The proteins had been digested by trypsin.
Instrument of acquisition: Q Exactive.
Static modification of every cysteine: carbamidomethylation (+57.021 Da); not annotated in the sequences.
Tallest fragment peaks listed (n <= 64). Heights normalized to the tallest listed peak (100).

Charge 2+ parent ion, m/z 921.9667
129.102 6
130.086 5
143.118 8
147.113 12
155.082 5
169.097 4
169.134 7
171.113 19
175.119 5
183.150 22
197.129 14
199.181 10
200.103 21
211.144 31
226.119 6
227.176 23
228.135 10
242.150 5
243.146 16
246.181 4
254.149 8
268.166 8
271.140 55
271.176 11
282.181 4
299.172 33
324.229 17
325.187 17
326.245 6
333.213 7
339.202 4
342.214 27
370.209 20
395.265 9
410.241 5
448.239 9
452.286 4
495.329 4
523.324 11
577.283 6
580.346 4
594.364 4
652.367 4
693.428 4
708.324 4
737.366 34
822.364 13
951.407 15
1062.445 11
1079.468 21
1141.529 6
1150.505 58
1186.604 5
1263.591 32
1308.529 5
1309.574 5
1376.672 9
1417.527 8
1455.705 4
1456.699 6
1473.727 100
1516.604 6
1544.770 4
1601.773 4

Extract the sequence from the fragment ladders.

For precursor m/z 921.9667 and charge 2+: neutral mass 1841.919 Da.

Reading from the C-terminal end, the y series starts at water plus a proton (19.018):
y1 147.113: +128.095 = K
y2 246.181: +99.068 = V
y3 333.213: +87.032 = S
y4 448.239: +115.026 = D
y5 577.283: +129.044 = E
y6 708.324: +131.041 = M
y7 822.364: +114.040 = N
y8 951.407: +129.043 = E
y9 1079.468: +128.061 = Q
y10 1150.505: +71.037 = A
y11 1263.591: +113.086 = L/I
y12 1376.672: +113.081 = L/I
y13 1473.727: +97.055 = P
y14 1544.770: +71.043 = A
y15 1601.773: +57.003 = G
Subtract the last y ion from the whole peptide (MH+): 241.15 = a mass that would fit L/I + Q

For the b series, read from the N-terminus and start from a proton (1.007):
b2 171.113: +170.106 = a mass that would fit A + V, or G + L/I
b3 242.150: +71.037 = A
b4 299.172: +57.022 = G
b5 370.209: +71.037 = A
b7 580.346: +210.137 = a mass that would fit L/I + P
b8 693.428: +113.082 = L/I

From these steps alone: (170.106 Da)AGAPLLAQENMEDSVK. L = Leu or Ile.

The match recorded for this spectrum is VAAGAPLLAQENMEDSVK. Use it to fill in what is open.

The gap of 170.106 is VA, calculated 170.106.
Its calculated mass is 1841.919 Da, and the precursor gives 1841.919.

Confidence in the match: high, 99%
Annotated peaks:
1473.727 y13
1150.505 y10
271.140 int AAGA
737.366 y13 2+
299.172 b4
1263.591 y11
211.144 int PL
342.214 a5
227.176 int LL
183.150 int PL-CO
1079.468 y9
200.103 int AQ
370.209 b5
171.113 b2
324.229 int PLL
951.407 y8
822.364 y7
147.113 y1
523.324 int PLLAQ
1062.445 y9-NH3
271.176 a4
199.181 int LL-CO
395.265 int APLL
1376.672 y12
448.239 y4
143.118 a2
333.213 y3
226.119 int GAP
577.283 y5
129.102 y1-H2O
1456.699 y13-NH3
130.086 y1-NH3
242.150 b3
246.181 y2
693.428 b8
708.324 y6
580.346 b7
282.181 int APL
339.202 int GAPL
169.097 int AP
1601.773 y15
1455.705 y13-H2O
652.367 int PLLAQE
1544.770 y14